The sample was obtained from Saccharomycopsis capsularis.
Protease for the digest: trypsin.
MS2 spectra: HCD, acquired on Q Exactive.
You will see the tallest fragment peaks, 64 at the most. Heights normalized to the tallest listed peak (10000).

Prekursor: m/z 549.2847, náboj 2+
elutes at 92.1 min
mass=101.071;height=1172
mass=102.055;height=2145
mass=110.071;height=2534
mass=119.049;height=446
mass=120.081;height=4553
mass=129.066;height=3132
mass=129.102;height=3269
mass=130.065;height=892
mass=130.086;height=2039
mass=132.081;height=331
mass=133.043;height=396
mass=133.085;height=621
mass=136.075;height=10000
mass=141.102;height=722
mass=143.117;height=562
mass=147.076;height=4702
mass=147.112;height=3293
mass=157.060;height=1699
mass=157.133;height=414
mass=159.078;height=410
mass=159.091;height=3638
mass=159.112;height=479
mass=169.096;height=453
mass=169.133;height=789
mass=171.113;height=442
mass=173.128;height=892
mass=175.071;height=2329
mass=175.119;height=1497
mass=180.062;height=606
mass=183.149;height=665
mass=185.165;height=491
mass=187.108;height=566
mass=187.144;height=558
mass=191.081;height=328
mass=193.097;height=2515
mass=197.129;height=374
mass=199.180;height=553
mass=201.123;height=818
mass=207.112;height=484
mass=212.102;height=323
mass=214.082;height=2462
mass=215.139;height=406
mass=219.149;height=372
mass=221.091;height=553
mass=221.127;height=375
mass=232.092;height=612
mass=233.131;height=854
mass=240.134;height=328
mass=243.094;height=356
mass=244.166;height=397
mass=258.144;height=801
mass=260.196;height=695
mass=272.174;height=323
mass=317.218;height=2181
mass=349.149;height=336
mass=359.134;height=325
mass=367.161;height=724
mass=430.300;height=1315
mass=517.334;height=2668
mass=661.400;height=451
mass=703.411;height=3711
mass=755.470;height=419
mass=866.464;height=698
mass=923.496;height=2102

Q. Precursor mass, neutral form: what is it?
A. The neutral mass is 1096.555 Da, from (m/z − 1.00728) × 2.

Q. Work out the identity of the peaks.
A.
y1 +K 147.112
y2 +L 260.196
y3 +G 317.218
y4 +L 430.300
y5 +S 517.334
y6 +W 703.411
y8 +GY 923.496
b2 +SS 175.071
b3 +G 232.092
y1-H2O 129.102
y1-NH3 130.086
b2-H2O 157.060
b3-H2O 214.082
a2 147.076
internal-LG-CO 143.117
internal-LG 171.113
internal-SL-CO 173.128
internal-GY-CO 193.097
internal-SL 201.123
internal-GY 221.091
internal-SLG-H2O 240.134
internal-SLG 258.144
immonium Y 136.075
immonium W 159.091

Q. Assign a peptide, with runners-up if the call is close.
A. SSGYWSLGLK
Match probability: 0.99

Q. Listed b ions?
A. b2 and b3.

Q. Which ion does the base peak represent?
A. You are looking at immonium Y at m/z 136.075, which corresponds to the immonium ion of tyrosine.

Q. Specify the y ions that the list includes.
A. y1, y2, y3, y4, y5, y6 and y8.